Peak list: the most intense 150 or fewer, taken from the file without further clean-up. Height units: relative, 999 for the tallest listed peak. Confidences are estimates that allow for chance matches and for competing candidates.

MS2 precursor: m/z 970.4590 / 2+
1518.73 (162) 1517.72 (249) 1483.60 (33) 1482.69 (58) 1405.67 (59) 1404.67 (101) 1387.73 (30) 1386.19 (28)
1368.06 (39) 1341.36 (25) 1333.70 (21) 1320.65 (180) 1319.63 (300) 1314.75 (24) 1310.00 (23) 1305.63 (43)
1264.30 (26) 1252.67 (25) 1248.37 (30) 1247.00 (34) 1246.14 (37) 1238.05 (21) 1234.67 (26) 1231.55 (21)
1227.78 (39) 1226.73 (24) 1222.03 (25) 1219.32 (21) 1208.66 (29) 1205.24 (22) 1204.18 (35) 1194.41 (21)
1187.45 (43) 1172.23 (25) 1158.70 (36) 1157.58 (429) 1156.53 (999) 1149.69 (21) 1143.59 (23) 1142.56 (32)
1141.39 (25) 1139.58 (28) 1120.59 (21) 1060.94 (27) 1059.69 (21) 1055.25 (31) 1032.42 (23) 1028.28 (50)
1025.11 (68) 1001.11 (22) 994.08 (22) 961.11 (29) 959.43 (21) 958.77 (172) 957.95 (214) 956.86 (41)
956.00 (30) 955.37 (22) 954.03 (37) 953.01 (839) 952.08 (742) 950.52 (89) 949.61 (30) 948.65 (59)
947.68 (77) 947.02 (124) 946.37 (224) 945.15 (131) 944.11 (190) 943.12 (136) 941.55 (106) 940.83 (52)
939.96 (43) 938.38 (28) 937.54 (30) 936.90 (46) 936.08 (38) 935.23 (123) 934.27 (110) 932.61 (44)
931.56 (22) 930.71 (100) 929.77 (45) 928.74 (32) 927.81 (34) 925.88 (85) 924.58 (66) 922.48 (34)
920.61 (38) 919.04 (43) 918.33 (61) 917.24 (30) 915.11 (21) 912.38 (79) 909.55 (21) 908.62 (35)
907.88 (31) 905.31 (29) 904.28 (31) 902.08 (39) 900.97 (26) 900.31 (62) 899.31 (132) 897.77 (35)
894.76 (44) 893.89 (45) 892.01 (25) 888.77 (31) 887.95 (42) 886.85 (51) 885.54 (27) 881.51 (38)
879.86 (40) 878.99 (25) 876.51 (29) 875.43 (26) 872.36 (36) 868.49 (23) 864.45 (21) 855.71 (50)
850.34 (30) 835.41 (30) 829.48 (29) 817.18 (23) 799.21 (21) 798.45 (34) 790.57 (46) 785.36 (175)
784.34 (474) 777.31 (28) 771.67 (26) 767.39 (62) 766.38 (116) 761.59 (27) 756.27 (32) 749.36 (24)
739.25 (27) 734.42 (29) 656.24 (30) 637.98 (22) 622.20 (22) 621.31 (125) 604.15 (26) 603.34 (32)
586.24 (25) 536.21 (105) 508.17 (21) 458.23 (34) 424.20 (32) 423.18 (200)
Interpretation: SEQIYYPFNYVLPSGY (99%)
PTMs: none
Chemical formula: C94H126N18O27
Calculated monoisotopic mass: 1938.9040 Da
Explained intensity: 36%
Backbone bonds with an ion: 7 of 15
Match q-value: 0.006
Cleavage: one end was not made by the enzyme
Residues whose order the peaks leave open: S1-I4, P7-N9, P13-Y16
Assigned peaks: 1156.53 y10, 784.34 b6, 1157.58 y10 M+1, 1319.63 y11, 1517.72 b12, 423.18 y4, 1320.65 y11 M+1, 785.36 b6 M+1, 1518.73 b12 M+1, 621.31 b5, 766.38 b6-H2O, 536.21 y5, 1404.67 b11, 1405.67 b11 M+1, 1482.69 y12, 1305.63 b10, 798.45 y7, 458.23 b4, 1483.60 y12 M+1, 1142.56 b9, 424.20 y4 M+1, 603.34 b5-H2O, 1143.59 b9 M+1, 622.20 b5 M+1, 864.45 b7-NH3

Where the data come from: Sample from Chlamydomonas reinhardtii. Conditions of this sample: run type: fraction series; strain: UTEX 2337 (cell wall-less); material: whole cells; extract: nuclear extract (CelLytic PN kit); method: size exclusion fractionation (BioSep-SEC-s4000), Orbitrap Fusion; fraction: 14. For digestion, trypsin was used. MS2 resolution: low (0.5 m/z tolerance).